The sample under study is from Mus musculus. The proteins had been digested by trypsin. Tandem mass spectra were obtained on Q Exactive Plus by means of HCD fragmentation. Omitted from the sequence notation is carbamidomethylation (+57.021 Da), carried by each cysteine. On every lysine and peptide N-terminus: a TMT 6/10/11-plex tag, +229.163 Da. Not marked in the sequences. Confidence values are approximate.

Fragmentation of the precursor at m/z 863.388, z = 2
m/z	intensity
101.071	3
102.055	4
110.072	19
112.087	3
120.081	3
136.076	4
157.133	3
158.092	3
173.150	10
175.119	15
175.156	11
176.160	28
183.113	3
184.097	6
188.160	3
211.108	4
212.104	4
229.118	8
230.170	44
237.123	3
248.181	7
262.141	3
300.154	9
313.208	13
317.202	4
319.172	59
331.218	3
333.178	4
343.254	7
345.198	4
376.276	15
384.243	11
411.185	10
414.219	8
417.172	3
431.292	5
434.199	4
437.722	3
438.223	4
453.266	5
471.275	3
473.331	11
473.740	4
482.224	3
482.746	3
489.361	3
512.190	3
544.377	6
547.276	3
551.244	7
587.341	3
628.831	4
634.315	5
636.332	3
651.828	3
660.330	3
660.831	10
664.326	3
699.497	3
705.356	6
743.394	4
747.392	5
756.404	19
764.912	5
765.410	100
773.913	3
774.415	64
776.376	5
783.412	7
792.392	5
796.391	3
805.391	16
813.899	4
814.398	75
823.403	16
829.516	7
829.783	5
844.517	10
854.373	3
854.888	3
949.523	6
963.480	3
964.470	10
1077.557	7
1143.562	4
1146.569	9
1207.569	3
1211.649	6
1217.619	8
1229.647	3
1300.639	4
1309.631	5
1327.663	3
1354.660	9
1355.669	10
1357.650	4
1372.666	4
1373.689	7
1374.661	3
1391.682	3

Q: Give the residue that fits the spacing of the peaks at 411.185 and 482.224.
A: The residue matching the gap of 71.039 is alanine (A), residue mass 71.037.

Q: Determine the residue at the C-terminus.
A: Arginine, R.

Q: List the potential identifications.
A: T(ph)AS(ph)LTSAASIDGSR - 99%

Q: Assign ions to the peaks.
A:
112.087 immonium R-NH3
158.092 y1-NH3
175.119 y1
230.170 whole tag
319.172 y3
384.243 b2-H3PO4
411.185 b1
417.172 y4-NH3
434.199 y4
482.224 b2
551.244 b3-H3PO4
634.315 y6
664.326 b4-H3PO4
705.356 y7
814.398 parent-H3PO4 2+
854.373 parent-H2O 2+
964.470 y10
1077.557 y11
1146.569 y12-H3PO4
1217.619 y13-H3PO4
1309.631 b11-H3PO4

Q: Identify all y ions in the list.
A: y1, y3, y4, y6, y7, y10 and y11.

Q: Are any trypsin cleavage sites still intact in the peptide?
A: None were missed.